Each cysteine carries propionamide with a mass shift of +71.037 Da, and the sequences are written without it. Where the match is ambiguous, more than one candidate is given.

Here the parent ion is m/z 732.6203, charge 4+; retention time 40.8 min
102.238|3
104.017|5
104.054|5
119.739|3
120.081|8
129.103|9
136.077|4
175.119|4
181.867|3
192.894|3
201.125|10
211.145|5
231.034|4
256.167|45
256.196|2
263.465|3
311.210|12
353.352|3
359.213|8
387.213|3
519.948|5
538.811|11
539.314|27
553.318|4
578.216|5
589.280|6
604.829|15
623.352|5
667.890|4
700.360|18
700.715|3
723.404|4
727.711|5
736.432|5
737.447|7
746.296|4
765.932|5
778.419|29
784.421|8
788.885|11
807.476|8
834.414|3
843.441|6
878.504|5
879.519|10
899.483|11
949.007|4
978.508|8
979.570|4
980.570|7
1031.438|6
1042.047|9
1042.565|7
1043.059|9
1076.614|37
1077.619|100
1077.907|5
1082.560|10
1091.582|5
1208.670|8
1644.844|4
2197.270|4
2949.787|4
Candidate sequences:
* CQSGMPAVGEVLEPFTKPHLVSGWMR - strong, 90%
Modifications: only the fixed ones | Formula: C130H203N35O36S3 | Mass error: +7.8 ppm | Bond coverage: 8 of 25 | Protein: Fructose-1,6-bisphosphate aldolase/phosphatase (fbp, A0A1M6EZI1) | Precursor neutral mass: 2926.452 Da | Residues whose order the peaks leave open: C1-M5, P6-A7, G9-E10, L12-E13, P14-K17, P18-M25
Identified fragments: 104.054 -> Imm-M, 120.081 -> Imm-F, 175.119 -> y1, 578.216 -> b5, 746.296 -> b7, 778.419 -> y13 2+, 834.414 -> y14-NH3 2+, 899.483 -> y15 2+, 949.007 -> y16 2+, 1031.438 -> b10, 1042.047 -> y18 2+, 1082.560 -> y9, 1091.582 -> y19 2+

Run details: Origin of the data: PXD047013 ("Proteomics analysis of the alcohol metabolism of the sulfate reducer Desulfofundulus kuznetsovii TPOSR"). This sample is of Desulfofundulus sp. TPOSR origin. Experimental condition: strain: TPOSR (DSM 110707); genome: GCF_011393055.1; material: cells; treatment: lactate (20 mM) as electron donor; time: mid-exponential phase. Cleaved with trypsin. Peptides were fragmented with HCD and the spectra were recorded on Orbitrap Exploris 480.